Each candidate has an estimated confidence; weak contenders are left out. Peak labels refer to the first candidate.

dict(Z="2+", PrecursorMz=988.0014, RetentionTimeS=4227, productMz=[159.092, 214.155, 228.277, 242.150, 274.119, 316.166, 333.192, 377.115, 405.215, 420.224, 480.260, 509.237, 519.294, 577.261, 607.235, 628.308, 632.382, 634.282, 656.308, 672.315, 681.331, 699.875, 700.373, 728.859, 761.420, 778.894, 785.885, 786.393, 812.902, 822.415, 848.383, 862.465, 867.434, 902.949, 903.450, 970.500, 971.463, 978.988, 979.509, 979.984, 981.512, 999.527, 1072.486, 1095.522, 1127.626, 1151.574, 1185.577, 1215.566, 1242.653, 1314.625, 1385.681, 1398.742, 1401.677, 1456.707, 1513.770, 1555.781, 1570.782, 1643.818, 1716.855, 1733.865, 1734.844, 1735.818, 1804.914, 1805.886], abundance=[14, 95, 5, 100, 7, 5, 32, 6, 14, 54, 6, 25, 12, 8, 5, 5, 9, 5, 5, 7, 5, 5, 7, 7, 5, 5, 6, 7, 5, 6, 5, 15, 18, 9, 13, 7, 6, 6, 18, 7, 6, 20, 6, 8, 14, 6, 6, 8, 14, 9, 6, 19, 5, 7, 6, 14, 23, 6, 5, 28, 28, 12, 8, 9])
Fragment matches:
mz,ion
333.192,y2 +WK
420.224,y3 +S
519.294,y4 +V
632.382,y5 +L
761.420,y6 +E
862.465,y7 +T
999.527,y8 +H
1127.626,y9 +K
1242.653,y10 +D
1398.742,y12 +GV
699.875,y12^2
1513.770,y13 +D
1570.782,y14 +G
1733.865,y15 +Y
867.434,y15^2
902.949,y16^2 +A
242.150,b2 +(+57.02)-IA
405.215,b3 +Y
577.261,b5 +GD
634.282,b6 +G
848.383,b8 +VD
672.315,b12^2
1456.707,b13 +L
728.859,b13^2
1555.781,b14 +V
316.166,y2-17
981.512,y8-18
1095.522,b10-18
812.902,b15-18^2
214.155,a2
978.988,precursor-18^2
274.119,internal-SW
480.260,internal-VDKH
159.092,W immonium
700.373,y12^2+i
903.450,y16^2+i
Assignment: (+57.02)-IAYGDGVDKHTELVSWK (confidence 85%)
Molecular formula: C89H135N23O28
Theoretical neutral mass: 1973.9847 Da
Error: +1.8 ppm
Backbone bonds with an ion: 15 of 16
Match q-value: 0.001
Precursor neutral mass: 1973.988 Da
Residues whose order the peaks leave open: W16-K17

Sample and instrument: The sample originates from Bombyx mori. Conditions of this sample: material: whole animal; time: egg, freshly laid (white); stage: egg. The peptides result from digestion with trypsin. Mass spectrometer: Orbitrap Exploris 480. Fragmentation method: HCD.